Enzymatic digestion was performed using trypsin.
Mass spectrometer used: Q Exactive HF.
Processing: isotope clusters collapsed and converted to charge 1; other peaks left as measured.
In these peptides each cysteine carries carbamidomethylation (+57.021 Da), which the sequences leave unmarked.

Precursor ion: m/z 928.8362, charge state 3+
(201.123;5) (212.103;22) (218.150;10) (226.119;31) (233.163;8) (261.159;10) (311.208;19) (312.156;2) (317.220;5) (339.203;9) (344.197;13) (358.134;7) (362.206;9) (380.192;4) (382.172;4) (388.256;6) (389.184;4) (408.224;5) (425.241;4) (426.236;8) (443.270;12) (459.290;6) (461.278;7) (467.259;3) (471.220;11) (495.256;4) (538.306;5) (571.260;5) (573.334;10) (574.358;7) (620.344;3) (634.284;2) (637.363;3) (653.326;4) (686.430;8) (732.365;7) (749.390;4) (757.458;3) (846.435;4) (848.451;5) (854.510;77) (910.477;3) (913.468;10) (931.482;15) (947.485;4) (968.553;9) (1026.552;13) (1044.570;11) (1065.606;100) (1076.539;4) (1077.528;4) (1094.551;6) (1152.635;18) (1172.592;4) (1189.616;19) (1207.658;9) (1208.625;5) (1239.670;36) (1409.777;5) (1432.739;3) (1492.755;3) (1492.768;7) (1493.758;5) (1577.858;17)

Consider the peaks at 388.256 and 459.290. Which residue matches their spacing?
Delta = 71.034; match: alanine (A) (residue mass 71.037).

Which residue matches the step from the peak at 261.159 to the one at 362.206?
The difference is 101.047, which corresponds to threonine (T), residue mass 101.048.

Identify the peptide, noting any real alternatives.
FLTVINQDIYPAGISSPNPALNAAVAK
Confidence: 99%
Other possibilities: none found

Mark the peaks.
- y2-NH3, 201.123
- internal PN, 212.103
- y2, 218.150
- internal PAG, 226.119
- a2, 233.163
- b2, 261.159
- y3, 317.220
- internal PAGI, 339.203
- b3-H2O, 344.197
- internal NQD, 358.134
- b3, 362.206
- internal PNPA, 380.192
- y4, 388.256
- internal YPAG, 389.184
- internal PAGIS, 426.236
- b4-H2O, 443.270
- y5, 459.290
- b4, 461.278
- internal PALNA, 467.259
- internal INQD, 471.220
- y6, 573.334
- b5, 574.358
- y13^2+, 620.344
- y7, 686.430
- y8, 757.458
- y9, 854.510
- b8-H2O, 913.468
- b8, 931.482
- y10, 968.553
- b9-H2O, 1026.552
- b9, 1044.570
- y11, 1065.606
- y12, 1152.635
- b10-H2O, 1189.616
- b10, 1207.658
- y13, 1239.670
- y15, 1409.777
- b13, 1432.739
- y17, 1577.858

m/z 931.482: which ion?
The ion at m/z 931.482 is b8, corresponding to the first 8 residues (FLTVINQD), charge 1+.

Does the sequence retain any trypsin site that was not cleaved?
Zero.

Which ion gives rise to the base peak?
Ion: y11. m/z: 1065.606. Corresponds to the last 11 residues (PNPALNAAVAK), charge 1+.